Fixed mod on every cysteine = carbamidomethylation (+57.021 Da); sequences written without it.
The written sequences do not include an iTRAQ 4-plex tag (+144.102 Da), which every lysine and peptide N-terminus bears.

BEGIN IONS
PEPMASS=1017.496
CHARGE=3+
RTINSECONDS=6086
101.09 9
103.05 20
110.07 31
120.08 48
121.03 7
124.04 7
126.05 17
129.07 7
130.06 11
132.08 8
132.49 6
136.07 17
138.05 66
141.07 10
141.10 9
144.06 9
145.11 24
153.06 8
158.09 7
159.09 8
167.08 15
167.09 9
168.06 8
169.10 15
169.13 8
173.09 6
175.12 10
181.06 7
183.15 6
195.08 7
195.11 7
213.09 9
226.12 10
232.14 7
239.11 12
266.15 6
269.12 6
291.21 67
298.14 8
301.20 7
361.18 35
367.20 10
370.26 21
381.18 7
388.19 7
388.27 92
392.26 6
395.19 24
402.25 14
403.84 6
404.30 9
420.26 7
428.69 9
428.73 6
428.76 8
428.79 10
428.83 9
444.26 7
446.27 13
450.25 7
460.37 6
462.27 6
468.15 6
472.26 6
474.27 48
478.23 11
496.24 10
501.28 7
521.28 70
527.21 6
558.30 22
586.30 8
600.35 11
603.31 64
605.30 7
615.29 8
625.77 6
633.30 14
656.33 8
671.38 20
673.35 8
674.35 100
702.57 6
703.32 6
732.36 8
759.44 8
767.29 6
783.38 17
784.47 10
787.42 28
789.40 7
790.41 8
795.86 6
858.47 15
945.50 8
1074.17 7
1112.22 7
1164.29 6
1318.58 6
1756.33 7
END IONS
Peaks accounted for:
* 175.12 = y1
* 450.25 = y3
* 521.28 = y4
* 783.38 = y6
* 232.14 = b1
* 361.18 = b2
* 474.27 = b3
* 603.31 = b4
* 674.35 = b5
* 787.42 = b6
* 858.47 = b7
* 945.50 = b8
* 789.40 = b14²⁺
* 158.09 = y1-NH3
* 656.33 = b5-H2O
* 446.27 = a3
* 759.44 = a6
* 266.15 = int PPA
* 298.14 = int PAE
* 395.19 = int PPAE
* 496.24 = int PPAET
* 633.30 = int PPAETH
* 110.07 = Imm-H
* 120.08 = Imm-F
* 145.11 = whole tag
Matches:
1. SELEAIASPPAETHVFTVEDFDAFQR, probability 99%
Modifications: only the fixed ones
Monoisotopic mass: 3049.4791 Da
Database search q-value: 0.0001
Protein match: Collagen alpha-1(XII) chain (COL12A1, Q99715)
Location: 582-607
Protein's organism: Homo sapiens
Observed mass: 3049.466 Da
Stretches of unproven order: P9-H14, V15-D20, F21-D22, F24-Q25

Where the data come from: Species: Homo sapiens. Conditions of this sample: material: brain vessel tissue; groups in itraq mix: control and three intracranial aneurysm subgroups (pooled). The sample was digested using trypsin. The measurements used LTQ Orbitrap as the mass spectrometer and HCD for fragmentation.